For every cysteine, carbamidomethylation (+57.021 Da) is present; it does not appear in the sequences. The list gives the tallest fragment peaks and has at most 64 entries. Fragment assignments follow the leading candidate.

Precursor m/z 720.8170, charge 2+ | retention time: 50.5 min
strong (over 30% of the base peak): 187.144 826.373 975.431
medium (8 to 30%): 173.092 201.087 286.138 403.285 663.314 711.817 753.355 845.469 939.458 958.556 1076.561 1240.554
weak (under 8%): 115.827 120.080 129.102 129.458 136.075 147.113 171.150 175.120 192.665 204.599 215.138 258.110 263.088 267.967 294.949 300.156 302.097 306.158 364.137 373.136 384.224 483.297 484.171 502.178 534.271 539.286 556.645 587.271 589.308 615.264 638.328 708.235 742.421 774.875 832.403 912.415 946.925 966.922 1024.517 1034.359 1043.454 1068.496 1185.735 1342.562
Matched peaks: 136.075 imm(Y); 173.092 a2; 175.120 y1; 201.087 b2; 258.110 b3; 302.097 EGD internal; 306.158 y2; 373.136 b4; 484.171 b5-18; 502.178 b5; 534.271 y4; 587.271 a6; 615.264 b6; 663.314 y5; 711.817 precursor-18^2+; 826.373 y6; 939.458 y7; 1068.496 y8; 1240.554 y10
Possible identities:
1. AEGDEIYEDLMR (99%)
Formula: C60H93N15O24S; Calculated monoisotopic mass: 1439.6239 Da; Precursor error: -3.1 ppm; Explained intensity: 39%; Backbone bonds with an ion: 9 of 11; From protein: Proto-oncogene vav (VAV1, P15498); Residues: 168-179; Organism: Homo sapiens; Precursor neutral mass: 1439.619 Da; Order not fixed by the main ion series: A1-E2, D9-L10

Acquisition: Organism of origin: Homo sapiens. Spectra were acquired by HCD fragmentation.